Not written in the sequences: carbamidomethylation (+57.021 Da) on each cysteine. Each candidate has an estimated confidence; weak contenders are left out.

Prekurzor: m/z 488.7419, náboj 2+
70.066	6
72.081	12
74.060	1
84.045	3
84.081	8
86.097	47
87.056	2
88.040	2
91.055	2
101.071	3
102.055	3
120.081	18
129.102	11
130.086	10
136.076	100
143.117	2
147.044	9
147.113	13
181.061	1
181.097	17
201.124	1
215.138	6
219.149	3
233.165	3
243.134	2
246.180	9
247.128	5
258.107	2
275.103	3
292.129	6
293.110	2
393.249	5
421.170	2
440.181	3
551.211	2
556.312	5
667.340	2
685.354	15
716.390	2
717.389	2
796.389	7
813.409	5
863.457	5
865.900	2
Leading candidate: YQEYFVK
Confidence: 0.99
Molecular formula: C48H65N9O13; Monoisotopic mass: 975.4702 Da; Precursor error: -1.0 ppm; Explained intensity: 67%; Backbone bonds with an ion: 6 of 6; Measured neutral mass: 975.469 Da; Order taken from the database: none
Fragment assignments: 72.081: V immonium; 84.045: E-H2O immonium; 84.081: K-NH3 immonium; 101.071: Q immonium; 102.055: E immonium; 120.081: F immonium; 129.102: y1-H2O; 130.086: y1-NH3; 136.076: Y immonium; 147.113: y1; 246.180: y2; 258.107: int QE; 275.103: b2-NH3; 292.129: b2; 293.110: int EY; 393.249: y3; 421.170: b3; 440.181: int EYF; 556.312: y4; 667.340: y5-H2O; 685.354: y5; 796.389: y6-NH3; 813.409: y6

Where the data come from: Experimental condition: organism: Thalassiosira pseudonana; strain: CCMP1335; material: whole cells; treatment: zinc added (no cobalt); time: log phase; medium: EDTA-buffered trace metal seawater medium. The protein sample was treated with trypsin for digestion. Acquisition was done on Q Exactive.